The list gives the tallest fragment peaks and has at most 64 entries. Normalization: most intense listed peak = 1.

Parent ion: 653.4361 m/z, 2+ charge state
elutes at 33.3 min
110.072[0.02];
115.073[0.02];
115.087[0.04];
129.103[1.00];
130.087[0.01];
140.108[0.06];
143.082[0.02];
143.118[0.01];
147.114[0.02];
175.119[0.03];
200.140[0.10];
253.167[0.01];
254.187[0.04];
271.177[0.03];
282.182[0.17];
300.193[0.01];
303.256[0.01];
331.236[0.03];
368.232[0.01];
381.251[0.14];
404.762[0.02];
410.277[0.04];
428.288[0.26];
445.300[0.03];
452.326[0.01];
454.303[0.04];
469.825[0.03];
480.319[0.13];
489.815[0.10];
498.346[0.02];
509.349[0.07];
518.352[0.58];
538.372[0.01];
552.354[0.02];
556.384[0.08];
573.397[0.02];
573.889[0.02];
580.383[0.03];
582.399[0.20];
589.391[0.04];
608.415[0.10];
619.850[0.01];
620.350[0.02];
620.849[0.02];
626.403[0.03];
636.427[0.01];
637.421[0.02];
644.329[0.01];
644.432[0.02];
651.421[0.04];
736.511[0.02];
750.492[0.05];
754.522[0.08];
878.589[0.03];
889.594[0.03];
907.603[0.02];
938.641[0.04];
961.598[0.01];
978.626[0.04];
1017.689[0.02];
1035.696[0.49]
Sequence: AAKPK[+56.0262]VVKPK[+56.0262]K
Estimated probability: 90%
Calculated monoisotopic mass: 1304.8544 Da; Share of listed intensity explained: 85%; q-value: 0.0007; From protein: Histone H1.2 (H1-2, P16403); Organism: Homo sapiens
Peak identities: 147.11 y1, 331.24 y2, 428.29 y3, 556.38 y4, 754.52 y6, 938.64 y7, 469.83 y7^2+, 1035.70 y8, 518.35 y8^2+, 582.40 y9^2+, 143.08 b2, 271.18 b3, 368.23 b4, 552.35 b5, 651.42 b6, 750.49 b7, 878.59 b8, 580.38 b10^2+, 129.10 y1-H2O, 130.09 y1-NH3, 410.28 y3-H2O, 538.37 y4-H2O, 573.89 y9-NH3^2+, 253.17 b3-H2O, 115.09 a2, 644.43 p-H2O^2+, 200.14 internal AK, 254.19 internal PK[+56.0262]-CO, 282.18 internal PK[+56.0262], 381.25 internal PK[+56.0262]V, 480.32 internal PK[+56.0262]VV, 509.35 internal KPK[+56.0262]V, 608.42 internal PK[+56.0262]VVK

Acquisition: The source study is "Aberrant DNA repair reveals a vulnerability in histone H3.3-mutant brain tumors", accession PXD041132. Sample: Homo sapiens. Sample conditions: strain: U2OS; material: cells (histone gel bands from total extract). Digestion was done with trypsin. Acquisition: HCD on Q Exactive HF.